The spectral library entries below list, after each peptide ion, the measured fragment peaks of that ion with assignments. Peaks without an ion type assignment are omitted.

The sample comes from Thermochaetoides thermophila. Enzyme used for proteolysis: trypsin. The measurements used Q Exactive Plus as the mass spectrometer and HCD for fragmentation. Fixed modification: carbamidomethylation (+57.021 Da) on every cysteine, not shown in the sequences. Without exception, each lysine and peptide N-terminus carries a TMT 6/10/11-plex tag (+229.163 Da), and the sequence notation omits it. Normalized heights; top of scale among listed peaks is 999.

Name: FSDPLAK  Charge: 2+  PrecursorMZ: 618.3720
[120.080:21] <immonium F>
[230.169:402] <intact tag>
[349.243:56] <a1>
[376.275:230] <y1>
[377.237:108] <b1>
[447.311:151] <y2>
[464.269:55] <b2>
[560.397:59] <y3>
[561.288:28] <b3-H2O>
[579.296:999] <b3>
[609.367:40] <parent-H2O++>
[639.441:19] <y4-H2O>
[657.448:971] <y4>
[761.432:26] <a5>
[772.471:37] <y5>
[789.432:53] <b5>
[832.471:27] <a6>
[859.508:141] <y6>
[860.464:74] <b6>
Probability correct: 0.99